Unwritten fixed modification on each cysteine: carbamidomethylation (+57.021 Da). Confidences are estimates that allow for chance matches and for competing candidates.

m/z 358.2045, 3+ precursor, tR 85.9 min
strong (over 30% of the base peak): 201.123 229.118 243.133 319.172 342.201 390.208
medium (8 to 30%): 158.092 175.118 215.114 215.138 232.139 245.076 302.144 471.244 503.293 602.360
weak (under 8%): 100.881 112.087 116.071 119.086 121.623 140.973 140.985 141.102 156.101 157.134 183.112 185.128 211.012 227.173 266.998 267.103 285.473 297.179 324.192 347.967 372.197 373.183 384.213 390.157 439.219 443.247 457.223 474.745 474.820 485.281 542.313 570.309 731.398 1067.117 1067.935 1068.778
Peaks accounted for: 175.118 y1, 232.139 y2, 319.172 y3, 390.208 y4, 503.293 y5, 602.360 y6, 731.398 y7, 229.118 b2, 342.201 b3, 471.244 b4, 570.309 b5, 158.092 y1-17, 215.114 y2-17, 302.144 y3-17, 372.197 y4-18, 373.183 y4-17, 485.281 y5-18, 324.192 b3-18, 201.123 a2, 443.247 a4, 542.313 a5, 157.134 int. LA-28, 185.128 int. LA, 215.138 int. LE-28, 227.173 int. IL, 243.133 int. LE, 112.087 immonium R-17
Best match: DILEVLASGR
ID confidence: 0.50
Lower-ranked matches: DILEVIASGR (confidence 0.50)
Neutral mass: 1071.592 Da

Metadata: The sample was sourced from Marchantia polymorpha. Sample details: run type: fraction series; material: thallus with rhizoids; pooled conditions: Tak-1, Tak-2, Mpfer-1, Mpmri-1; extract: strong cation exchange fractionation; fraction: SCX fraction 7. For digestion, trypsin was used. Peptides were fragmented with HCD and the spectra were recorded on Q Exactive Plus.